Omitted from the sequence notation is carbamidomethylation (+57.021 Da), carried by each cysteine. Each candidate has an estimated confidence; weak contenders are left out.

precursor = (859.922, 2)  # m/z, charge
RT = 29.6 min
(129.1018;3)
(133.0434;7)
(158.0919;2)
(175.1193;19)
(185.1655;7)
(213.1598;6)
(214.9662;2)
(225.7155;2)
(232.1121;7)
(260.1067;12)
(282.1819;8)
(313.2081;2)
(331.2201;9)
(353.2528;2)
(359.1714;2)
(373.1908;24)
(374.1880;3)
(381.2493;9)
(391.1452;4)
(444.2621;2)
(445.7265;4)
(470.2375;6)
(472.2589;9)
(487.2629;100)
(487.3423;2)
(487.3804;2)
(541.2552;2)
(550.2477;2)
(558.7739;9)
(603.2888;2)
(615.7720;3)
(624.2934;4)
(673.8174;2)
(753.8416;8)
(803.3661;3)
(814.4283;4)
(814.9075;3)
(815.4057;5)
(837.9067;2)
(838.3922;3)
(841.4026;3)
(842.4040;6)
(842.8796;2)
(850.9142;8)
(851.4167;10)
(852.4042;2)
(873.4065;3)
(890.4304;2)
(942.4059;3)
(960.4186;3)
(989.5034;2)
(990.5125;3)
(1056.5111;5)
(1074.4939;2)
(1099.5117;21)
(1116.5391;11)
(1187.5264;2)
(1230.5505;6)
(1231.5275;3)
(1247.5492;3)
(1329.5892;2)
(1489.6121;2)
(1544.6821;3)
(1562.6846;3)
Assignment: IVCVMPENTSQERR
Estimated confidence: almost certain
Elemental formula: C69H119N23O24S2
Calculated mass: 1717.8240 Da
Cleavages seen: 7 of 13
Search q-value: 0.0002
Measured neutral mass: 1717.829 Da
Annotated peaks: 133.0434 is C(cam) immonium, 158.0919 is y1-NH3, 175.1193 is y1, 185.1655 is a2, 213.1598 is b2, 232.1121 is internal-VC-CO, 260.1067 is internal-VC, 313.2081 is y2-H2O, 331.2201 is y2, 373.1908 is b3, 391.1452 is internal-CVM, 444.2621 is a4, 445.7265 is y7²⁺, 472.2589 is b4, 558.7739 is y9²⁺, 624.2934 is y10²⁺, 753.8416 is y12²⁺, 850.9142 is precursor-H2O²⁺, 851.4167 is precursor-H2O²⁺ 13C, 1099.5117 is y9-NH3, 1116.5391 is y9, 1230.5505 is y10-NH3

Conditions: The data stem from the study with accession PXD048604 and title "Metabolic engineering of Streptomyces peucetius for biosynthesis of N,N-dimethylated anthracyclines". Sample species: Streptomyces peucetius subsp. caesius. Digest: trypsin. Recorded with HCD fragmentation (instrument: Q Exactive HF).